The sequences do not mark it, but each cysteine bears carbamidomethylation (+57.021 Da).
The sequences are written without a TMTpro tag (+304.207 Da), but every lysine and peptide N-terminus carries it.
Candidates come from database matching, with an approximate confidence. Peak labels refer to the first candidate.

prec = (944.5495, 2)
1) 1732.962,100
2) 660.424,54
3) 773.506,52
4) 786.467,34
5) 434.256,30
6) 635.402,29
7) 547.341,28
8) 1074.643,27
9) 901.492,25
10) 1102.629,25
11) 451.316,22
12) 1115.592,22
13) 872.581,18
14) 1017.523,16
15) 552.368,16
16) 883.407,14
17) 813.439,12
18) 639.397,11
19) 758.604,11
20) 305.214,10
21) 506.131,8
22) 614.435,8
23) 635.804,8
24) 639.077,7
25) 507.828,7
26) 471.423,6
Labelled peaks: y(1) +K at 451.316, y(2) +T at 552.368, y(3) +S at 639.397, y(4) +F at 786.467, y(5) +D at 901.492, y(7) +VD at 1115.592, b(1) +E at 434.256, b(2) +I at 547.341, b(3) +L at 660.424, b(4) +L at 773.506, b(5) +V at 872.581, b(7) +DD at 1102.629, whole tag at 305.214
Hits:
  EILLVDDFSTK | almost certain, 99%
Chemical formula: C74[13C]14H144N14[15N]4O26
Calculated mass: 1887.0850 Da
Precursor mass error: -0.3 ppm
Explained intensity: 58%
Bond coverage: 10 of 10
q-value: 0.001
Source protein: Polypeptide N-acetylgalactosaminyltransferase 5 (GALNT5, Q7Z7M9)
Species: Homo sapiens
Stretches of unproven order: none

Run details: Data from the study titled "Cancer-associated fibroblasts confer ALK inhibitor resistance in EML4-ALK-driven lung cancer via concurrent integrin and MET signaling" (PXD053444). The sample material stems from Homo sapiens. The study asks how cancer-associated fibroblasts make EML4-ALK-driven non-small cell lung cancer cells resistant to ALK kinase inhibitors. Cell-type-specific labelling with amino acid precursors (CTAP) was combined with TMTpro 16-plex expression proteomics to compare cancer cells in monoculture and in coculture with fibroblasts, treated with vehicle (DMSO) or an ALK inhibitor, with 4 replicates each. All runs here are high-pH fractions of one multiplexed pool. Sample details: run type: fraction series; extract: whole proteome (no phospho-enrichment); tmt channels: vehicle (DMSO) or ALK inhibitor (AL1), monoculture or coculture with fibroblasts, 4 replicates each; fraction: 14. enzyme=trypsin. MS instrument: Q Exactive.